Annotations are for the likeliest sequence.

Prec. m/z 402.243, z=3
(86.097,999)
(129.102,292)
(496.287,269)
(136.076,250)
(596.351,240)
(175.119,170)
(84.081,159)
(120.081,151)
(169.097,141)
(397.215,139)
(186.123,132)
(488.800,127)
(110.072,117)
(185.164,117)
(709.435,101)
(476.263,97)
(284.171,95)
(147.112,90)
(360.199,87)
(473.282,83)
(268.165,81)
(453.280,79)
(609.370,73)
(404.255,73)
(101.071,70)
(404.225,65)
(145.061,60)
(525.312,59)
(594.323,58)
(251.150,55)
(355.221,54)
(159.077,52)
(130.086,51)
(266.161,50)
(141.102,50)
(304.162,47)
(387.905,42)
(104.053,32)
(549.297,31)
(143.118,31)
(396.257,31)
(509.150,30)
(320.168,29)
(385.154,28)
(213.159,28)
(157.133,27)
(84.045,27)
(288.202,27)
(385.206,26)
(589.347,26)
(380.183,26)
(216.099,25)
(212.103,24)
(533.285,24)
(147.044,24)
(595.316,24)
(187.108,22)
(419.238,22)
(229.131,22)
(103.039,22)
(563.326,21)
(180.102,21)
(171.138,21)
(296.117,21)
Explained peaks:
84.05 → Q-NH3 immonium
84.08 → K-NH3 immonium
86.10 → L/I immonium
101.07 → Q immonium
110.07 → H immonium
129.10 → y1-H2O
130.09 → y1-NH3
141.10 → PA-CO internal
147.11 → y1
169.10 → PA internal
185.16 → VL-CO internal
212.10 → b2-NH3
213.16 → VL internal
229.13 → b2
251.15 → LH internal
266.16 → y2-H2O
268.17 → PAV internal
284.17 → y2
355.22 → y6++
396.26 → KPAV internal
397.22 → b4
488.80 → y9++
496.29 → b5
525.31 → y4
596.35 → y5
609.37 → b6
709.44 → y6
Candidates, best first:
1) [+43.0058]-GKPAVLAQLHK (confidence 90%)
Theoretical neutral mass: 1203.7088 Da
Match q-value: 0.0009
Protein: Bacterial ferritin (bfrA, P24602)
Location: 3-13
Protein's organism: Synechocystis sp.

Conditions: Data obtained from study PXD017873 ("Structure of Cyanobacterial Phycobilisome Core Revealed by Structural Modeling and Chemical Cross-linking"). Sample origin: Synechocystis sp. PCC 6803 substr. GT-S. The proteins were cleaved with trypsin. Instrument | Q Exactive HF.